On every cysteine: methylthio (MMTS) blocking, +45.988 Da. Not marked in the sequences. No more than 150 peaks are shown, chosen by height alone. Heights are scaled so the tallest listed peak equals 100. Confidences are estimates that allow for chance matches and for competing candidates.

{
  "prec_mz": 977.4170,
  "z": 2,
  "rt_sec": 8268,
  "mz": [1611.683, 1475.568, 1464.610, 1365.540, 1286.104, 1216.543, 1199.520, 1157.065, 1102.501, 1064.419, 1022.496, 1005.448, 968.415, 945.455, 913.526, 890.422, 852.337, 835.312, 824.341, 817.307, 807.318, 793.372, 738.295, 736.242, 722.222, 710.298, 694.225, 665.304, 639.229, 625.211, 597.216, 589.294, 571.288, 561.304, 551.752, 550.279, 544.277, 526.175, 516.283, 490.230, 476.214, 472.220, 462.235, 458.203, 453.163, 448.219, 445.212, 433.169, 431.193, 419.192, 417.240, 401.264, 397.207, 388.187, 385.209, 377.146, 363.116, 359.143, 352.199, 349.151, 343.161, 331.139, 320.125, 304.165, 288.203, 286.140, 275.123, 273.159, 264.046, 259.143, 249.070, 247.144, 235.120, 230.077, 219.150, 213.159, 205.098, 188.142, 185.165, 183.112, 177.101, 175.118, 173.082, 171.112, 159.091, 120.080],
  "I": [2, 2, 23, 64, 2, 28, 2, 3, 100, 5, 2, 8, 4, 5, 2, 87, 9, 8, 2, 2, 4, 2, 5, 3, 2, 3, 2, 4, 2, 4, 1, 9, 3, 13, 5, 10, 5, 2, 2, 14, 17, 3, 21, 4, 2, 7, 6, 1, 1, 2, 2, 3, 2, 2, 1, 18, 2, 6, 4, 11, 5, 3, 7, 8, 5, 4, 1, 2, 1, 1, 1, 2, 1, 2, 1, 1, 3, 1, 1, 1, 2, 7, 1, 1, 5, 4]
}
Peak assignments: 1102.501 is y9 | 890.422 is y7 | 1365.540 is y11 | 1216.543 is y10 | 1464.610 is y12 | 462.235 is a5 | 377.146 is internal GDGF | 490.230 is b5 | 561.304 is a6 | 550.279 is y4 | 852.337 is b8 | 589.294 is b6 | 1005.448 is y8 | 835.312 is b8-NH3 | 304.165 is internal GFV | 175.118 is y1 | 320.125 is internal DGF | 343.161 is b4 | 738.295 is b7 | 551.752 is y9++ | 1064.419 is b10 | 288.203 is y2 | 665.304 is y5 | 286.140 is b3 | 120.080 is Imm-F | 968.415 is p-H2O++ | 571.288 is b6-H2O | 205.098 is internal GF | 710.298 is a7 | 472.220 is b5-H2O | 419.192 is internal DGFV | 363.116 is internal VCN | 230.077 is internal GDG | 1199.520 is y10-NH3 | 793.372 is y6 | 824.341 is a8 | 247.144 is internal FV | 177.101 is internal GF-CO | 1611.683 is y13 | 453.163 is internal GFVC | 171.112 is b2 | 219.150 is internal FV-CO | 264.046 is internal CN | 249.070 is internal VC
Matches: {"IGDGFVCNPDPQDCIIR": "almost certain, 99%"}
Error: -3.0 ppm
Explained intensity: 80%
Peptide ends: one end was not made by the enzyme
Order taken from the database: I1-G2, C14-I15

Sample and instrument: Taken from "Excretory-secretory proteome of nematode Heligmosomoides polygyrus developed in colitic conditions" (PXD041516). Origin (species): Heligmosomoides polygyrus bakeri. L4 larvae collected 6 days post infection, cultured in vitro by sex; excretory-secretory proteins trypsin digested; LC-MS/MS on LTQ Orbitrap Elite (HCD); Mascot search against NCBInr Nematoda. Conditions of this sample: material: excretory-secretory products; time: L4 stage (6 days post infection). The digestion used trypsin. The spectra were recorded on LTQ Orbitrap Elite.